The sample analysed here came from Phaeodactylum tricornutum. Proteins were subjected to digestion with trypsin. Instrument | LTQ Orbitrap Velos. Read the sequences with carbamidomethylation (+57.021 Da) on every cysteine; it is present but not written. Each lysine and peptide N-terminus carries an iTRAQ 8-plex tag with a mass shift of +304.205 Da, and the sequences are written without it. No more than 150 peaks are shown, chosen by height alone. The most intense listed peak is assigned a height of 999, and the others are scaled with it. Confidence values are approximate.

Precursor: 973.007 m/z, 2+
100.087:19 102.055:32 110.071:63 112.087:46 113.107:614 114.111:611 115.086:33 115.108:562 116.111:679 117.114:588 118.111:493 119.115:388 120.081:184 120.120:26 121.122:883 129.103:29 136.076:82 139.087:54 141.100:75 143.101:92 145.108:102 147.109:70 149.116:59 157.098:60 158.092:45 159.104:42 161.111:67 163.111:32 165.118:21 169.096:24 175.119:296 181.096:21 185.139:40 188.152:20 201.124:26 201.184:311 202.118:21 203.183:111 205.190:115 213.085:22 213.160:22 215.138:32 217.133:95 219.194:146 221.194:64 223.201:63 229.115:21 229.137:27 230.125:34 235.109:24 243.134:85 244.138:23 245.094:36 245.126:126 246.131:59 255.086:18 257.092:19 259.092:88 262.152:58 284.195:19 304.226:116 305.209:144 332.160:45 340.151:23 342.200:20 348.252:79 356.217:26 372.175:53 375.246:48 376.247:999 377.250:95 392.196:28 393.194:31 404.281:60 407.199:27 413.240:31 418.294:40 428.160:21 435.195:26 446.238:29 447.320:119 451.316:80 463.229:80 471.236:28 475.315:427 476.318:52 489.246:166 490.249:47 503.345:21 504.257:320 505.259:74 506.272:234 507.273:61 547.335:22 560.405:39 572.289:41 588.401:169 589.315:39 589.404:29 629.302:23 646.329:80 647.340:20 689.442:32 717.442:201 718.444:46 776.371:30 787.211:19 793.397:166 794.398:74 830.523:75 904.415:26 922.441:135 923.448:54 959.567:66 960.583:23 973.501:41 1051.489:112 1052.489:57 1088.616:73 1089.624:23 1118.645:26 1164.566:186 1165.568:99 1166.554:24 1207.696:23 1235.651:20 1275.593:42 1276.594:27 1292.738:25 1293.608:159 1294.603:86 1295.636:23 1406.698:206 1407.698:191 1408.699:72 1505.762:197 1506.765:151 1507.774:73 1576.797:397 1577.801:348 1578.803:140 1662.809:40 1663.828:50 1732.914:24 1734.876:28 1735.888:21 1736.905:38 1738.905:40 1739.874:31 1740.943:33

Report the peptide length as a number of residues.
Peptide length = 14 residues.

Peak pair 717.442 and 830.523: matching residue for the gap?
With a residue mass of 113.084, leucine or isoleucine (L/I) matches the gap of 113.081.

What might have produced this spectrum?
AVLELEEFGM[Oxidation]PFSR
Estimated confidence: 99%

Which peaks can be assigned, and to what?
y1 +R = 175.12, y2 +S = 262.15, y4 +PF = 506.27, b1 +A = 376.25, b2 +V = 475.32, b3 +L = 588.40, b4 +E = 717.44, b5 +L = 830.52, b6 +E = 959.57, b7 +E = 1088.62, y1-NH3 = 158.09, y2-H2O = 244.14, y2-NH3 = 245.13, y3-NH3 = 392.20, y4-NH3 = 489.25, y6-CH4SO = 646.33, y7-CH4SO = 793.40, y8-CH4SO = 922.44, y10-CH4SO = 1164.57, y11-CH4SO = 1293.61, y12-CH4SO = 1406.70, y13-CH4SO = 1505.76, y13-H2O^2 = 776.37, a1 = 348.25, a2 = 447.32, a3 = 560.41, internal PFS = 332.16, internal VLE = 342.20, internal LEL = 356.22, internal ELE = 372.18, imm(E) = 102.06, imm(R-NH3) = 112.09, intact tag = 305.21, tag reporter = 113.11, tag reporter = 114.11, tag reporter = 115.11, tag reporter = 116.11, tag reporter = 117.11, tag reporter = 118.11, tag reporter = 119.12, tag reporter = 120.12, tag reporter = 121.12, b1 isotope = 377.25, b2 isotope = 476.32, y4-NH3 isotope = 490.25, y4 isotope = 507.27, b3 isotope = 589.40, b4 isotope = 718.44, y7-CH4SO isotope = 794.40, y8-CH4SO isotope = 923.45, b7 isotope = 1089.62, y10-CH4SO isotope = 1165.57, y11-CH4SO isotope = 1294.60, y12-CH4SO isotope = 1407.70, y12-CH4SO 2nd isotope = 1408.70, y13-CH4SO isotope = 1506.77, y13-CH4SO 2nd isotope = 1507.77

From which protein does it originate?
Succinate dehydrogenase [ubiquinone] flavoprotein subunit, mitochondrial (SDH1, B5Y5N6), residues 133 to 146.

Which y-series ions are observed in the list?
y1, y2 and y4.

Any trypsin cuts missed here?
None were missed.